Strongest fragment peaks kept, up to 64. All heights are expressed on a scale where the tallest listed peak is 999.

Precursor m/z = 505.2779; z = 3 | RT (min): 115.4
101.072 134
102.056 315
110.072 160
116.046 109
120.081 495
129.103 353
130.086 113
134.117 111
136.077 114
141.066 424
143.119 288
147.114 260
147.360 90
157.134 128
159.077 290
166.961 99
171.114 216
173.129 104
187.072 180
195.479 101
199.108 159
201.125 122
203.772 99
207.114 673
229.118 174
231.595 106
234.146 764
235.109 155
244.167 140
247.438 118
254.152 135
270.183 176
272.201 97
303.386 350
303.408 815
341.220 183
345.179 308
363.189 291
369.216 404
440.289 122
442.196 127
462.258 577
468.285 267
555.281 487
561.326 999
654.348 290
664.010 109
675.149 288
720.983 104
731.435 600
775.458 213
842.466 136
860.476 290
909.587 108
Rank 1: ADPTGLVEGIVVESK [near certain, 99%]
PTMs: none
Formula: C66H112N16O24
Precursor error: +5.5 ppm
Matched intensity: 58%
Backbone bonds with an ion: 10 of 14
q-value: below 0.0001
From protein: RE37995p (mIF2, Q8MS23)
Position in protein: 331-345
Order not fixed by the main ion series: A1-D2, P3-G5, G9-I10
Peak labels: 561.33 (y5); 234.15 (y2); 731.44 (y7); 462.26 (y4); 555.28 (b6); 369.22 (internal PTGL); 129.10 (y1-H2O); 102.06 (imm(E)); 345.18 (y3-H2O); 363.19 (y3); 654.35 (b7); 159.08 (a2); 860.48 (y8); 143.12 (internal GL-CO); 468.29 (internal PTGLV); 147.11 (y1); 171.11 (internal GL); 187.07 (b2); 270.18 (internal GLV); 229.12 (internal VE); 199.11 (internal PT); 842.47 (y8-H2O); 442.20 (b5); 201.13 (internal VE-CO); 130.09 (y1-NH3)

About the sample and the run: This sample is of Drosophila melanogaster origin. Larvae grown on holidic food with light or isotope-labelled serine; total larval proteins reduced, alkylated, trypsin-digested, desalted on C18; LC-MS/MS on Q Exactive HF. Proteins were proteolysed with trypsin. Spectra were acquired by HCD fragmentation.